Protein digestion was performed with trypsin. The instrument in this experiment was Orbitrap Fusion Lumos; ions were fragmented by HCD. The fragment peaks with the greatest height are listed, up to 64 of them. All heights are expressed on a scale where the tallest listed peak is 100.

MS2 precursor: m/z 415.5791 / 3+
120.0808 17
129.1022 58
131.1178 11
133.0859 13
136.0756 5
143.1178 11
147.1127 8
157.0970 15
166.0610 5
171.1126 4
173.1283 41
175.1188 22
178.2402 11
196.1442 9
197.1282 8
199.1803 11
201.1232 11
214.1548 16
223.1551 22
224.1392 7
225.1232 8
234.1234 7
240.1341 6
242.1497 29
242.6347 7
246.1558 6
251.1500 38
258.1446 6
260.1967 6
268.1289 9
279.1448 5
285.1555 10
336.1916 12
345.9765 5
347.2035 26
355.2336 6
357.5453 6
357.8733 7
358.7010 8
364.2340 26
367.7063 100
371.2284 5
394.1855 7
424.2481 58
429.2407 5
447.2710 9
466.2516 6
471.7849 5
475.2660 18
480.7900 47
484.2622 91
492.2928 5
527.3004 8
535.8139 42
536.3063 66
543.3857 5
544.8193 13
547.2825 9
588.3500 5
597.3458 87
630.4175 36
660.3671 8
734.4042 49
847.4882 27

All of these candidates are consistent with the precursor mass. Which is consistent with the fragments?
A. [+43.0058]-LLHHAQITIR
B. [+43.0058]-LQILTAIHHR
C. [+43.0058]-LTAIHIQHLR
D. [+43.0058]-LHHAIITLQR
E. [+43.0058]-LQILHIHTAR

Result: E, [+43.0058]-LQILHIHTAR.

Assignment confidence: strong, 90%
Identified fragments: {"175.1188": "y1", "246.1558": "y2", "347.2035": "y3", "484.2622": "y4", "242.6347": "y4²⁺", "597.3458": "y5", "734.4042": "y6", "367.7063": "y6²⁺", "847.4882": "y7", "424.2481": "y7²⁺", "480.7900": "y8²⁺", "544.8193": "y9²⁺", "157.0970": "b1", "285.1555": "b2", "535.8139": "b9²⁺", "466.2516": "y4-H2O", "234.1234": "y4-NH3²⁺", "358.7010": "y6-H2O²⁺", "471.7849": "y8-H2O²⁺", "536.3063": "y9-NH3²⁺", "268.1289": "b2-NH3", "527.3004": "b9-NH3²⁺", "129.1022": "a1", "214.1548": "internal-QI-CO", "223.1551": "internal-LH-CO", "242.1497": "internal-QI", "251.1500": "internal-LH", "355.2336": "internal-QIL", "364.2340": "internal-ILH", "492.2928": "internal-QILH"}